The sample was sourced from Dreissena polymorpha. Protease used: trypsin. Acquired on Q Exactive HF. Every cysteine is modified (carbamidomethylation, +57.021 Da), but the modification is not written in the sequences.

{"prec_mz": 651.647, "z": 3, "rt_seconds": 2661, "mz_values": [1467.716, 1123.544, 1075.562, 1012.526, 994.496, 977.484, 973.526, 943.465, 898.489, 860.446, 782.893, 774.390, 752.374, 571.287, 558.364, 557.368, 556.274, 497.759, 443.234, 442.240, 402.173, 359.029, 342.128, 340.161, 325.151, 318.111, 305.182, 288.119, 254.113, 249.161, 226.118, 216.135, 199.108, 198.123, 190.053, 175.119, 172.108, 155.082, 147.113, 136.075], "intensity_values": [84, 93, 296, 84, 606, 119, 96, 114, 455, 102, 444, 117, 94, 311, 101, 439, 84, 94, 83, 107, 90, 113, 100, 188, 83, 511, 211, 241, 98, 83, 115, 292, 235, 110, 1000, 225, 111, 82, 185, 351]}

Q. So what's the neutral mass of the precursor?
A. M = (m/z − 1.00728) × 3 = 1951.919 Da.

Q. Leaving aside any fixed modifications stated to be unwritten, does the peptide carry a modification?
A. Yes: acetylation on the N-terminus and oxidation on M1.

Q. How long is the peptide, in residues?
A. Length: 17 residues.

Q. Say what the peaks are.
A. 147.11 y(1), 190.05 b(1), 198.12 int. QP-CO, 199.11 int. PT, 226.12 int. QP, 254.11 b(2)-CH4SO, 305.18 y(3), 318.11 b(2), 325.15 b(3)-CH4SO, 340.16 int. PQN, 442.24 y(4), 497.76 y(9)^2+, 556.27 y(5), 571.29 int. PPTFQ, 752.37 y(7)-NH3, 774.39 y(14)-NH3^2+, 782.89 y(14)^2+, 977.48 y(9)-NH3, 994.50 y(9), 1467.72 y(13)

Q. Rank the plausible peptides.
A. [Acetyl]-M[Oxidation]QAPPTFQPQNVNHGTK, 99%

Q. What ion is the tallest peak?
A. The peak at m/z 190.053 comes from b(1), that is, the first residue (M), charge 1+.

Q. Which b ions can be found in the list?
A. b1 and b2.